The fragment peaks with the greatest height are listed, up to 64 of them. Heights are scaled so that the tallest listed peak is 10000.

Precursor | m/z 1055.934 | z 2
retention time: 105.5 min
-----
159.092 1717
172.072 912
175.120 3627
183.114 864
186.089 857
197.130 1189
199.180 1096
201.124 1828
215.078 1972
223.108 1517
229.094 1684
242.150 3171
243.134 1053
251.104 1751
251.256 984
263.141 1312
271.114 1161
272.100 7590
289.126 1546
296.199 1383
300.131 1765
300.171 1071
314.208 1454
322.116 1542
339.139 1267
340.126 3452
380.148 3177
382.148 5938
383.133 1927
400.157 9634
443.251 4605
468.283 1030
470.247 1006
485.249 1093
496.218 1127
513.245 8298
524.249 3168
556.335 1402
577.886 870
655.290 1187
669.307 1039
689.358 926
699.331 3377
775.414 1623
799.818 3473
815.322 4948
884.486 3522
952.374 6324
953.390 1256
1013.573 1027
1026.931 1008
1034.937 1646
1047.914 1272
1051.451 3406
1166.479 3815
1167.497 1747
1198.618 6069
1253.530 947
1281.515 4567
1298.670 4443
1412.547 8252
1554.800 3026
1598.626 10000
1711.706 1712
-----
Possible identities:
* [+43.0058]-GNGQIWMDDVHC[+57.0215]MGYER - 0.80
Identified fragments: {"W immonium": 159.092, "int(NG)": 172.072, "y1": 175.120, "int(GQ)": 186.089, "b2": 215.078, "int(QI)": 242.150, "b3": 272.100, "int(NGQ)": 300.131, "int(IW)": 300.171, "b4-H2O": 382.148, "b4-NH3": 383.133, "b4": 400.157, "a5": 485.249, "b5-NH3": 496.218, "b5": 513.245, "y4": 524.249, "y5": 655.290, "b6": 699.331, "y12++": 799.818, "y6": 815.322, "y7": 952.374, "y8": 1051.451, "y9": 1166.479, "y10": 1281.515, "y11": 1412.547, "y12": 1598.626, "y13": 1711.706}

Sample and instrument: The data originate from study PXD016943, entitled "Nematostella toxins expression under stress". Source organism: Nematostella vectensis. Conditions of this sample: material: whole polyps (3 females pooled); strain: North Carolina population; treatment: control (20 °C, normal conditions). Protease used: trypsin. Instrument: Q Exactive; fragmentation: HCD.